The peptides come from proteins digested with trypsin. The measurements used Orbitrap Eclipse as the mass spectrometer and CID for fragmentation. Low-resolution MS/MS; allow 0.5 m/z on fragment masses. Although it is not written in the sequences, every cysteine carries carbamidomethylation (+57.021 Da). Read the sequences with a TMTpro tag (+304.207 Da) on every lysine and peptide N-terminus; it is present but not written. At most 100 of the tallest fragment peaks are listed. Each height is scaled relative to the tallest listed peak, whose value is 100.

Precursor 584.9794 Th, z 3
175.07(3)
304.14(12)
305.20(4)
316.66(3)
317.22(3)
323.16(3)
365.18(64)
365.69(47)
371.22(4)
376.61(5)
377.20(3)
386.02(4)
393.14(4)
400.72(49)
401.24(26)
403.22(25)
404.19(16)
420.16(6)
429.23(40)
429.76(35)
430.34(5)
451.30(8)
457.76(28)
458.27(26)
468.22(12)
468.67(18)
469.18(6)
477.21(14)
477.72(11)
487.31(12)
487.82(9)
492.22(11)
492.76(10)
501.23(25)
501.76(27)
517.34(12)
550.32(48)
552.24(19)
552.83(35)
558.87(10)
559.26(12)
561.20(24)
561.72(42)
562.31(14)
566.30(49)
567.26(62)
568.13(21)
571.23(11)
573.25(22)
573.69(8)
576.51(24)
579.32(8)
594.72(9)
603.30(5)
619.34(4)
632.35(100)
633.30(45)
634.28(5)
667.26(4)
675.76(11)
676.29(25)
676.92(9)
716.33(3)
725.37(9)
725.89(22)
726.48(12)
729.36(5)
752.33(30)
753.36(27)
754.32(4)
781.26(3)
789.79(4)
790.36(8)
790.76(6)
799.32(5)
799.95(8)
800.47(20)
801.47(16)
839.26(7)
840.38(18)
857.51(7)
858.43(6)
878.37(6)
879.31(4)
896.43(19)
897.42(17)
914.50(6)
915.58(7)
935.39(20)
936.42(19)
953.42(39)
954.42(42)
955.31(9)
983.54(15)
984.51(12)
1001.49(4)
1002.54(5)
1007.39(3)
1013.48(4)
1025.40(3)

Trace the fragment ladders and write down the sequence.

The uncharged mass of the precursor at m/z 584.9794 (3+) is 1751.916 Da.

y series, read from the C-terminus, starting from water plus a proton (19.018):
y1 175.07: +156.05 = R
y2 304.14: +129.07 = E
y3 403.22: +99.08 = V
y4 566.30: +163.08 = Y
y5 752.33: +186.03 = W
y7 896.43: +144.10 = a gap (could be G + S, in either order)
y8 953.42: +56.99 = G
Intact peptide (MH+) less the final y ion: 799.50 = a gap, not read here

b series read N-terminus first; origin at a proton (1.007):
b2 517.34: +516.33 = a gap (could be D + P, or L/I + V, after taking off the terminal +304.21, in either order)
b3 632.35: +115.01 = D
b4 729.36: +97.01 = P
b5 800.47: +71.11 = A
b6 857.51: +57.04 = G
b7 914.50: +56.99 = G
b8 1001.49: +86.99 = S

That gives [516.33]DPAGGSWYVER; these steps do not settle the rest.

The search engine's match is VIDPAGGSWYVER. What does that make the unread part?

[+304.2071]-VI weighs 516.360, for the gap of 516.33.
Calculated mass 1751.917 Da; observed 1751.916 Da.

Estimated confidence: 99%
Peaks accounted for: 175.07 y1+, 304.14 y2+, 403.22 y3+, 429.23 b6++, 457.76 b7++, 477.21 y8++, 492.22 b8-H2O++, 501.76 b8++, 517.34 b2+, 561.72 y10++, 566.30 y4+, 632.35 b3+, 633.30 b3+ isotope, 676.29 b10++, 716.33 b11-H2O++, 725.37 b11++, 729.36 b4+, 752.33 y5+, 790.36 b12++, 800.47 b5+, 857.51 b6+, 878.37 y7-H2O+, 879.31 y7-H2O+ isotope, 896.43 y7+, 914.50 b7+, 953.42 y8+, 983.54 b8-H2O+, 984.51 b8-H2O+ isotope, 1001.49 b8+, 1007.39 y9-NH3+